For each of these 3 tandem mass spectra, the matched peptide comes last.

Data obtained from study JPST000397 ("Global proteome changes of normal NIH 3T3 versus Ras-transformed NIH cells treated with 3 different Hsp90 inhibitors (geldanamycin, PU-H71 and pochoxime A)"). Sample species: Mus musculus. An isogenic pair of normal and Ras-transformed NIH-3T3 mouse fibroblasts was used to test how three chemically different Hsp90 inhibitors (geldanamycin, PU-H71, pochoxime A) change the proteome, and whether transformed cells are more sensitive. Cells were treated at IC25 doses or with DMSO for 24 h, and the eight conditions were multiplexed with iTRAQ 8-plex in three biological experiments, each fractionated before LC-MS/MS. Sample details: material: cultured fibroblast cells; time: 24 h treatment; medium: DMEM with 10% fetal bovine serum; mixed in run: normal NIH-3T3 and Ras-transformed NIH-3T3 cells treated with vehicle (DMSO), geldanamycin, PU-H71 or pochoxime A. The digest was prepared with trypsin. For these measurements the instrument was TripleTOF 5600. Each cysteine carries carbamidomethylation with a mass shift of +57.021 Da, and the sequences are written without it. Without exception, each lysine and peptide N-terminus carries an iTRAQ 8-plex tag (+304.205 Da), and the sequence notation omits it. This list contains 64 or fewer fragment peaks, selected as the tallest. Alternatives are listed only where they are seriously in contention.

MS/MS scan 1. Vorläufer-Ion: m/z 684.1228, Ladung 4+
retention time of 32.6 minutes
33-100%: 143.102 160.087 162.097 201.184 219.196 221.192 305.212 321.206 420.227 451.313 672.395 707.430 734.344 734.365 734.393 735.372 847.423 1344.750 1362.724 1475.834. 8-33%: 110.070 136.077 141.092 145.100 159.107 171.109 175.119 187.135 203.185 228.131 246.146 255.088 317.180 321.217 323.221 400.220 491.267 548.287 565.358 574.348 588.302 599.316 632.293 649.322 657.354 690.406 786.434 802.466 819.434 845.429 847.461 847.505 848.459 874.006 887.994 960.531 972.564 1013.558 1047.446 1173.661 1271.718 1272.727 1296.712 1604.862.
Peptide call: DAGEGLLAVQITDQEGKPQR (90%)
Modifications: only the fixed ones; Protein match: Filamin-B (Flnb, Q80X90); Protein positions: 1546-1565
Peak identities:
y1: 175.12
y9: 1362.72
y10: 1475.83
b2: 491.27
b5: 734.37
b6: 847.46
b7: 960.53
b8-H2O: 1013.56
tag ion: 305.21

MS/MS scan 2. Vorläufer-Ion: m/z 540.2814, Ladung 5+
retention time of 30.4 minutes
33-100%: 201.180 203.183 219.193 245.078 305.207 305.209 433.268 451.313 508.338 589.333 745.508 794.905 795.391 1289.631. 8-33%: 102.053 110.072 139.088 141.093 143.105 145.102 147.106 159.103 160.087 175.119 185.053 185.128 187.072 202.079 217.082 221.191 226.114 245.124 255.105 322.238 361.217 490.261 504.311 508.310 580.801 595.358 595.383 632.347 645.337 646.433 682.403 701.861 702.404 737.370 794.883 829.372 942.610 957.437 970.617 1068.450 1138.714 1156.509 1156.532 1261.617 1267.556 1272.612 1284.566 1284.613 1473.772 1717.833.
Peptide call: QAQQERDELADEIANSSGK (99%)
Modifications: only the fixed ones; Protein match: Myosin-9 (Myh9, Q8VDD5); Protein positions: 1698-1716
Peak identities:
y1: 451.31
y2: 508.34
y3: 595.38
y4: 682.40
b1: 433.27
b2: 504.31
b7++: 580.80
b8: 1289.63
b9++: 701.86
b10: 1473.77
b10++: 737.37
b11++: 794.91
b12: 1717.83
b8-NH3: 1272.61
imm E: 102.05

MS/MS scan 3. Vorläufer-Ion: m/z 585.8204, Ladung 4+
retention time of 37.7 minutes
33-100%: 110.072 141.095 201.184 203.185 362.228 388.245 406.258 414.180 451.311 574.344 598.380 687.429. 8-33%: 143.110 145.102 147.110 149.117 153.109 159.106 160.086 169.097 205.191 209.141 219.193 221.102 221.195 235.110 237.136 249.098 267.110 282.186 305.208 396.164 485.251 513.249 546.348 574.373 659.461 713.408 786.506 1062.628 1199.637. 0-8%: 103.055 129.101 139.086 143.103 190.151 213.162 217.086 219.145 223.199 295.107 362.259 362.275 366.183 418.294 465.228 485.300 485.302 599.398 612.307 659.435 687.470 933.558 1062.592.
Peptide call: TPALVFEHVNNTDFK (99%)
Modifications: only the fixed ones; Protein match: Casein kinase II subunit alpha (Csnk2a1, Q60737); Protein positions: 108-122
Peak identities:
y1: 451.31
y2: 598.38
y3: 713.41
b1: 406.26
b3: 574.34
b4: 687.43
b5: 786.51
b6: 933.56
b7: 1062.59
b2-H2O: 485.30
a3: 546.35
a4: 659.44
imm H: 110.07
tag ion: 305.21